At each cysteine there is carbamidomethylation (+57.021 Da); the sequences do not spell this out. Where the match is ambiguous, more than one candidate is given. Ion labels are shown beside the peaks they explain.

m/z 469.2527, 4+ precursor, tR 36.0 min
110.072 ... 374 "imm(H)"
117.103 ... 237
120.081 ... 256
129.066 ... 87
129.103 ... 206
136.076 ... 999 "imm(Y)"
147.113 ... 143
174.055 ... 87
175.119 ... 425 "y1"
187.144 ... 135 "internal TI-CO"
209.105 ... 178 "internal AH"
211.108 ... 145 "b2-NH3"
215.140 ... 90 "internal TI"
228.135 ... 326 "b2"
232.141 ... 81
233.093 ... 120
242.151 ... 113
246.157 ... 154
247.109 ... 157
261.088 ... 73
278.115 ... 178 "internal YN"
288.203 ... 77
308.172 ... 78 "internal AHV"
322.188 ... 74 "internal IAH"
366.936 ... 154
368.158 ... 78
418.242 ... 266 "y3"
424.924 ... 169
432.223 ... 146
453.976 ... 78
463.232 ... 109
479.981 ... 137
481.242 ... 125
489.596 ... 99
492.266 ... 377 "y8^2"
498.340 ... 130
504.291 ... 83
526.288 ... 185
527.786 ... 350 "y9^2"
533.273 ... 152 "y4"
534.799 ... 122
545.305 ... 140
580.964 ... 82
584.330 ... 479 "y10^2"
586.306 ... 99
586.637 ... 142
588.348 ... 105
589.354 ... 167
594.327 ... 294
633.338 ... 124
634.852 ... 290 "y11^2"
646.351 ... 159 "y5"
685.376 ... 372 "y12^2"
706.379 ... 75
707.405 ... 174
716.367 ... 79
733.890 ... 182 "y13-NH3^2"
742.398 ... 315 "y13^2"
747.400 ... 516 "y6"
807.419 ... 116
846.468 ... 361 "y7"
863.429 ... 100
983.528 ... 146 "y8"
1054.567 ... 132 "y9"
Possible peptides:
1. VQYNTTIAHVTLDKDR - 99%
Modified residues: none | Chemical formula: C81H132N24O27 | Calculated mass: 1872.9694 Da | Backbone bonds with an ion: 13 of 15 | Organism: Homo sapiens | Observed mass: 1872.982 Da

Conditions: Organism(s): Homo sapiens. Proteins were digested with trypsin. The experiment used HCD for fragmentation.